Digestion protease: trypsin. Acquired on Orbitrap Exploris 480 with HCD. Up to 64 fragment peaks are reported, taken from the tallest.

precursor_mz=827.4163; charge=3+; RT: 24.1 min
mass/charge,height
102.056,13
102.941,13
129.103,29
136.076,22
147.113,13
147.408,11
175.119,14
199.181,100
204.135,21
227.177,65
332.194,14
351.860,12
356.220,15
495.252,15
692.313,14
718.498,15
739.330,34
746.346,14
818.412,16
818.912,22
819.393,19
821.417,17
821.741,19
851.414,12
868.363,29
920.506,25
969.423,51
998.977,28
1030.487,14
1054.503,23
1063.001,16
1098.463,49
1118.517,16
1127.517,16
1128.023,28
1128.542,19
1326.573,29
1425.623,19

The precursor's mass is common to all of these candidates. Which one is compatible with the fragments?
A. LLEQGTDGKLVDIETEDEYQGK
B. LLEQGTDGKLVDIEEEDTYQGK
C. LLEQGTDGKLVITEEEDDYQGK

A, that is, LLEQGTDGKLVDIETEDEYQGK. Ion types: b and y; matched: 15 for A, 13 for B and 11 for C.

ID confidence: confident
Fragment ions: immonium E (102.056) | y1-18 (129.103) | immonium Y (136.076) | y1 (147.113) | a2 (199.181) | y2 (204.135) | b2 (227.177) | y3 (332.194) | b3 (356.220) | y4 (495.252) | y6 (739.330) | parent-18^3 (821.417) | parent-17^3 (821.741) | y7 (868.363) | y8 (969.423) | y18^2 (998.977) | y19-17^2 (1054.503) | y19^2 (1063.001) | y9 (1098.463) | y20-18^2 (1118.517) | y20^2 (1127.517) | y20^2 iso1 (1128.023) | y11 (1326.573) | y12 (1425.623)